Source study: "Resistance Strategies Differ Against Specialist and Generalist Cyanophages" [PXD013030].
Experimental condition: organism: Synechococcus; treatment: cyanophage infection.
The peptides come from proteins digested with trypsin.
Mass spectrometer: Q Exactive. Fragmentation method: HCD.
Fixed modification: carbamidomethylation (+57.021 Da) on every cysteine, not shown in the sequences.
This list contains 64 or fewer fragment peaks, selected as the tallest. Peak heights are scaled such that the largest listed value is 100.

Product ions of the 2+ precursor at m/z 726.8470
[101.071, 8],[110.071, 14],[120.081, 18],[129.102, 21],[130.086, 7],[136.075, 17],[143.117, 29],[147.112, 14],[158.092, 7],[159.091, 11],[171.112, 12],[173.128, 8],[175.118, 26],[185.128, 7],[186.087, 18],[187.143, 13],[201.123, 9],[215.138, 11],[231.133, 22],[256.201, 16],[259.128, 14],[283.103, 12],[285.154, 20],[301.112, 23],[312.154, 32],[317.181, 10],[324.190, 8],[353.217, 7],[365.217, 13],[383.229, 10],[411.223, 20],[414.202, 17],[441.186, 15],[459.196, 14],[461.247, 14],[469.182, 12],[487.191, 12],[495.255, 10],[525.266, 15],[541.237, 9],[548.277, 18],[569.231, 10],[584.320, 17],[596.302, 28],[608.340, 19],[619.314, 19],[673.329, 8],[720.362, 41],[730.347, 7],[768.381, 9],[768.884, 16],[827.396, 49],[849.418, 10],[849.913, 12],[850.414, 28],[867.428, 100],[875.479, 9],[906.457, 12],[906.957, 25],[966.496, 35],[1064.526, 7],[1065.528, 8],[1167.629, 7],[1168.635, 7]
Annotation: 175.118 y1, 461.247 y5, 548.277 y6, 619.314 y7, 720.362 y8, 867.428 y9, 966.496 y10, 301.112 b3, 487.191 b4, 158.092 y1-NH3, 849.418 y9-H2O, 283.103 b3-H2O, 469.182 b4-H2O, 569.231 b5-NH3, 459.196 a4, 120.081 Imm-F, 159.091 Imm-W
Candidates: {"EGNWVFTASGSAAR": "99%"}
Mods: none
Matched intensity: 36%
Measured neutral mass: 1451.679 Da